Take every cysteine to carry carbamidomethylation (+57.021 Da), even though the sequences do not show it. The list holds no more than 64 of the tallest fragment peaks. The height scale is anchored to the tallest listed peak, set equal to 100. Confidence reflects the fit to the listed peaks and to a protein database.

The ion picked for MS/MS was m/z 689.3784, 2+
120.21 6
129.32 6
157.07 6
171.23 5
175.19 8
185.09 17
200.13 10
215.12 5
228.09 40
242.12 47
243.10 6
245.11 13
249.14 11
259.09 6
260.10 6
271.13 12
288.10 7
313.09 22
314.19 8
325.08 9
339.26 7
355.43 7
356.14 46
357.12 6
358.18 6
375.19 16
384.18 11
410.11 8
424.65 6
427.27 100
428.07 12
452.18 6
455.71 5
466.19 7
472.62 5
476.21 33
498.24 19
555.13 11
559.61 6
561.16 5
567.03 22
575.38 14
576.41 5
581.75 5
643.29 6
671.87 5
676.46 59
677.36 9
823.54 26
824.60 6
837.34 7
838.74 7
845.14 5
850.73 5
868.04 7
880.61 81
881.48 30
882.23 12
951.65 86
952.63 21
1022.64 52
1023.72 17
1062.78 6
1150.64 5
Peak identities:
F immonium: 120.21
y1-H2O: 157.07
y1: 175.19
a2: 200.13
b2: 228.09
y2-NH3: 271.13
y2: 288.10
b3-NH3: 339.26
b3: 356.14
b3 iso1: 357.12
y3: 375.19
b4-NH3: 410.11
b4: 427.27
b4 iso1: 428.07
y4: 476.21
b5: 498.24
b6: 555.13
y11-H2O²⁺: 567.03
y5: 575.38
y5 iso1: 576.41
y6: 676.46
y6 iso1: 677.36
y7: 823.54
y7 iso1: 824.60
y8: 880.61
y8 iso1: 881.48
y9: 951.65
y9 iso1: 952.63
y10: 1022.64
y10 iso1: 1023.72
y11: 1150.64
Candidate sequences:
#1 (carb)-ALQAAGFTVTSIR | 0.85
#2 none of these | 0.15
Modified residues: carbamylation on the N-terminus
Molecular formula: C60H100N18O19
Theoretical neutral mass: 1376.7412 Da
Matched intensity: 73%
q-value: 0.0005
Protein: Small ribosomal subunit protein uS11 (rpsK, A9W4R7)
Residues: 99-111
Observed mass: 1376.742 Da

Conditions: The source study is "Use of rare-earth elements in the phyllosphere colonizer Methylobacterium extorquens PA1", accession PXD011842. The biological material was derived from Methylorubrum extorquens PA1. Digestion enzyme: trypsin. Mass spectrometer: Orbitrap Fusion. Fragmentation method: HCD. Fragment masses are of low resolution, good to about 0.5 m/z.